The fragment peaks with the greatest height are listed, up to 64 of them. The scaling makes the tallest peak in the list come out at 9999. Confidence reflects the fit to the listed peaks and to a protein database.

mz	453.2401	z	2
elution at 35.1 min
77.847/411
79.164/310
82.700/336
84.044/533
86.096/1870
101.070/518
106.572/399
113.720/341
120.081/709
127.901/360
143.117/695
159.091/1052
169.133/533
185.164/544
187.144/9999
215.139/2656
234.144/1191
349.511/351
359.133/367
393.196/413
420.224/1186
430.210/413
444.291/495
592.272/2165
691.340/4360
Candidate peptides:
* TLVGDWSK, 98%
Chemical formula: C41H64N10O13 | Backbone bonds with an ion: 4 of 7 | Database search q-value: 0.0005 | Precursor neutral mass: 904.466 Da | Order not shown by the fragments: T1-L2, G4-D5, S7-K8
Peak assignments:
ion	m/z
immonium L/I	86.096
immonium W	159.091
a2	187.144
b2	215.139
y2	234.144
internal GDW	359.133
y3	420.224
y5	592.272
y6	691.340

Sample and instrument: The analysed material came from Arabidopsis thaliana. Conditions of this sample: material: seedlings; time: 1 week old; genotype: wild type; treatment: GFP-Trap pull-down; extract: GFP-Trap immunoprecipitate, on-bead digest. Enzymatic digestion was performed using trypsin. The spectra come from Orbitrap Eclipse, and fragmentation was by HCD.